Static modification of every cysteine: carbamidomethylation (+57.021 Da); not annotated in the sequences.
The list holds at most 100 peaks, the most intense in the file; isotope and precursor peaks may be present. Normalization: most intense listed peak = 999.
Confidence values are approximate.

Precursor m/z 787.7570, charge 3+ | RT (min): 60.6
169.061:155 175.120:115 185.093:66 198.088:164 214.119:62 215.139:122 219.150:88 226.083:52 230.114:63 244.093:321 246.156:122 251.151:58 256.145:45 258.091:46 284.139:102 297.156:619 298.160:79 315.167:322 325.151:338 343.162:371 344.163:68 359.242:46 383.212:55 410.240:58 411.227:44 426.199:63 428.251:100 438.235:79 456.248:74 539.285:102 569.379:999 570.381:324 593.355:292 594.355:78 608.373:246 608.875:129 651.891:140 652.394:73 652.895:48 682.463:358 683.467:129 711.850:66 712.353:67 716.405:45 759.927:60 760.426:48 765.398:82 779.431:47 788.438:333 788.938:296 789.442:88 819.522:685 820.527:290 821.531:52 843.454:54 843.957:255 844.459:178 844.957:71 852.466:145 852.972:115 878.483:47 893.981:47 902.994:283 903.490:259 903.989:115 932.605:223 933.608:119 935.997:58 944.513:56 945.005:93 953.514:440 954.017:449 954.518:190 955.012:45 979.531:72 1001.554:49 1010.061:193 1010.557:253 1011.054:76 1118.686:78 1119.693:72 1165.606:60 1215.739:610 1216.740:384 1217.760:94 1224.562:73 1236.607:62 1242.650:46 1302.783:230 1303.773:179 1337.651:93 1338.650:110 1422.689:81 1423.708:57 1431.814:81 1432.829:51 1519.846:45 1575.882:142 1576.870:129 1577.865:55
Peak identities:
175.120 → y1
246.156 → y2
359.242 → y3
569.379 → y5
682.463 → y6
819.522 → y7
932.605 → y8
1118.686 → y9
1215.739 → y10
608.373 → y10++
1302.783 → y11
651.891 → y11++
1431.814 → y12
716.405 → y12++
759.927 → y13++
1575.882 → y14
852.466 → y15++
902.994 → y16++
953.514 → y17++
1010.061 → y18++
244.093 → b3
343.162 → b4
456.248 → b5
779.431 → y14-H2O++
843.454 → y15-H2O++
843.957 → y15-NH3++
893.981 → y16-H2O++
944.513 → y17-H2O++
945.005 → y17-NH3++
1001.554 → y18-NH3++
169.061 → b2-H2O
226.083 → b3-H2O
325.151 → b4-H2O
438.235 → b5-H2O
539.285 → b6-H2O
315.167 → a4
428.251 → a5
185.093 → SP internal
214.119 → GGV internal
215.139 → IT internal
230.114 → TQ internal
251.151 → LH internal
256.145 → PW-CO internal
284.139 → PW internal
344.163 → b4 isotope
570.381 → y5 isotope
608.875 → y10++ isotope
652.394 → y11++ isotope
652.895 → y11++ 2nd isotope
683.467 → y6 isotope
760.426 → y13++ isotope
820.527 → y7 isotope
821.531 → y7 2nd isotope
844.459 → y15-NH3++ isotope
844.957 → y15-NH3++ 2nd isotope
852.972 → y15++ isotope
903.490 → y16++ isotope
903.989 → y16++ 2nd isotope
933.608 → y8 isotope
954.017 → y17++ isotope
954.518 → y17++ 2nd isotope
955.012 → y17++ 3rd isotope
1010.557 → y18++ isotope
1011.054 → y18++ 2nd isotope
1119.693 → y9 isotope
1216.740 → y10 isotope
1432.829 → y12 isotope
Assignment: EGGVITTQGSESPWLHLPLIAR (very strong)
PTMs: none; Calculated monoisotopic mass: 2360.2488 Da; Share of listed intensity explained: 76%; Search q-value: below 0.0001; Neutral mass: 2360.249 Da; Order not fixed by the main ion series: E1-G3, P18-L19

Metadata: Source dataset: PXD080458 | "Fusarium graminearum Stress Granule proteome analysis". The analysed material came from Fusarium graminearum. Experimental condition: extract: stress granule-enriched fraction. Protease for the digest: trypsin. Recorded on Q Exactive.